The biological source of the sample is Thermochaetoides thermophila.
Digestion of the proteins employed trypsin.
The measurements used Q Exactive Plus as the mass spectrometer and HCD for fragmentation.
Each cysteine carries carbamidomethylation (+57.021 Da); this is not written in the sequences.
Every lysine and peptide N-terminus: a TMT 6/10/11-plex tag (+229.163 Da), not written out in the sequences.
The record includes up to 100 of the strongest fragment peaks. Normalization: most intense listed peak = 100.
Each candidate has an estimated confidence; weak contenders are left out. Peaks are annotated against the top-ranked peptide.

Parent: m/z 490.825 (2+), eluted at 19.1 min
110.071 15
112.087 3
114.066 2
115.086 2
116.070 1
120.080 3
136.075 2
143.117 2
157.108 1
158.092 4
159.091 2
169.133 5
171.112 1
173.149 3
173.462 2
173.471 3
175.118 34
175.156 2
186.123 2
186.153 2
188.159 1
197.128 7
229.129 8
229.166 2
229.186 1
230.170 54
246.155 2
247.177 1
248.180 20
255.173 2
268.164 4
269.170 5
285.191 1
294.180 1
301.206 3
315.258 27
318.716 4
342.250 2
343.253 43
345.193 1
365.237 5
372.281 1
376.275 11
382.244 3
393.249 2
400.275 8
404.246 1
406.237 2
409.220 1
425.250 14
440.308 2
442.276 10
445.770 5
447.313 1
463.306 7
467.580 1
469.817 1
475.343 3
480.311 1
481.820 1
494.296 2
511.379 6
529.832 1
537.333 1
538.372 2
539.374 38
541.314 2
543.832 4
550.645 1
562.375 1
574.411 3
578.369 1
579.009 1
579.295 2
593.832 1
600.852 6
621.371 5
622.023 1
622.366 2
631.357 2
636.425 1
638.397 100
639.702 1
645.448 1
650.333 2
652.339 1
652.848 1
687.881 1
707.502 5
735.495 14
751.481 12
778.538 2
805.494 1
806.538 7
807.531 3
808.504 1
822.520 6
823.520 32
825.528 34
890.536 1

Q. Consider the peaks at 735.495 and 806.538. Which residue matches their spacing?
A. Delta = 71.043; match: alanine (A) (residue mass 71.037).

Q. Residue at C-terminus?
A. It is arginine (R).

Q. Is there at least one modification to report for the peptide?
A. Nope.

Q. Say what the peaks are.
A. R-NH3 immonium = 112.09; int. VA-CO = 143.12; y1-H2O = 157.11; y1-NH3 = 158.09; int. PV-CO = 169.13; int. VA = 171.11; y1 = 175.12; int. PV = 197.13; y2-NH3 = 229.13; whole tag = 230.17; y2 = 246.16; int. PVA = 268.16; int. PVP = 294.18; a1 = 315.26; b1 = 343.25; int. PVPV = 393.25; y4-NH3 = 425.25; b2 = 440.31; y4 = 442.28; precursor-H2O++ = 481.82; a3 = 511.38; b3 = 539.37; y6-NH3 = 621.37; b4 = 636.43; y6 = 638.40; a5 = 707.50; b5 = 735.50; a6 = 778.54; b6 = 806.54

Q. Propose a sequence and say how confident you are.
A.
- LPVPVAR: 98%

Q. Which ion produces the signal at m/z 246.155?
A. That's y2 at m/z 246.155, in other words the last 2 residues (AR), charge 1+.